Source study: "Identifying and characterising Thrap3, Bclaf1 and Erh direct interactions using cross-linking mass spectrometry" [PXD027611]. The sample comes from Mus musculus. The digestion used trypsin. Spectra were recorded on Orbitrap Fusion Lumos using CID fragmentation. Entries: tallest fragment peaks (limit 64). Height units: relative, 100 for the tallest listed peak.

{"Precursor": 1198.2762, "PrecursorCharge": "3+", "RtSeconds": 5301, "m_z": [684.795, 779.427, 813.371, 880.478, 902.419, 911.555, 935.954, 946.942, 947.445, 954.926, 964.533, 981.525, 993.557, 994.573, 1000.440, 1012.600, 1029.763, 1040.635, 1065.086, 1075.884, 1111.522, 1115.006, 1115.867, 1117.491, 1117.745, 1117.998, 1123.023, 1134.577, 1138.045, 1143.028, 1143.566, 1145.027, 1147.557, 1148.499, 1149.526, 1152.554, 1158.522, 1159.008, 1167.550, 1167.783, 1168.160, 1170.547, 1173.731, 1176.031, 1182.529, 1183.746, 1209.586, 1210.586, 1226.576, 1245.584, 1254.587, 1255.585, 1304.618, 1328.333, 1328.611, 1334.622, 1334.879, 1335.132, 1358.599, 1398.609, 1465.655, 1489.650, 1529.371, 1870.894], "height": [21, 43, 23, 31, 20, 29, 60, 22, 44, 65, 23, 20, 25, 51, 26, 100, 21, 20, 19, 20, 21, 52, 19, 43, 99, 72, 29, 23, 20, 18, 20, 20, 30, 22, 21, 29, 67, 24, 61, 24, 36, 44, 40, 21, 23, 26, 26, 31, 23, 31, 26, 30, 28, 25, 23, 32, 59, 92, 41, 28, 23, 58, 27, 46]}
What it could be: none found
Measured neutral mass: 3591.807 Da